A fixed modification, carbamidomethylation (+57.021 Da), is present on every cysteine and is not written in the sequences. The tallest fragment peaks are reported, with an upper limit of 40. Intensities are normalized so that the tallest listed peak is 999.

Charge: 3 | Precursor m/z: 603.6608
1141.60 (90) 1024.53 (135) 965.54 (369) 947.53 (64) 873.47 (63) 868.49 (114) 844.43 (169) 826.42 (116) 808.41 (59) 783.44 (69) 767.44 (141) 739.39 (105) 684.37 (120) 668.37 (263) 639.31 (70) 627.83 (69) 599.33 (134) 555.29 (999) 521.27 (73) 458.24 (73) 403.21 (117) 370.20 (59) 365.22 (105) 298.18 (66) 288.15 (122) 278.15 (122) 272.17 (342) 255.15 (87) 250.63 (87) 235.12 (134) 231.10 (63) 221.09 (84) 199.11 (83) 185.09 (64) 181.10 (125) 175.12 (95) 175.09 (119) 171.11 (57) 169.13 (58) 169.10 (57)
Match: HPAPPVASSPTVIPGEPR, very strong
Elemental formula: C81H129N23O24
Monoisotopic mass: 1807.9581 Da
Precursor error: +1.4 ppm
Intensity explained: 84%
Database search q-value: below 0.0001
Measured neutral mass: 1807.961 Da
Order taken from the database: H1-P2, A3-P4, A7-S9, G15-E16
Assignments: {"175.12": "y1", "272.17": "y2", "458.24": "y4", "555.29": "y5", "278.15": "y5^2", "668.37": "y6", "767.44": "y7", "868.49": "y8", "965.54": "y9", "235.12": "b2", "403.21": "b4", "250.63": "b5^2", "599.33": "b6", "844.43": "b9", "1141.60": "b12", "255.15": "y2-NH3", "947.53": "y9-H2O", "288.15": "b3-H2O", "739.39": "b8-H2O", "370.20": "b8-H2O^2", "826.42": "b9-H2O", "1024.53": "b11-H2O", "169.10": "int. PA", "171.11": "int. VA", "181.10": "int. PT-H2O", "185.09": "int. SP", "199.11": "int. PT", "298.18": "int. PTV", "365.22": "int. APPV"}

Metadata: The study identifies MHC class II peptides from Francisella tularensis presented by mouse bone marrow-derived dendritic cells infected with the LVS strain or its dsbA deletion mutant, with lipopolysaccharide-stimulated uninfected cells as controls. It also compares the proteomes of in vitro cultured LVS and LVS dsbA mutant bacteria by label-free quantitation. The peptides were measured without protease digestion. MS used: Q Exactive.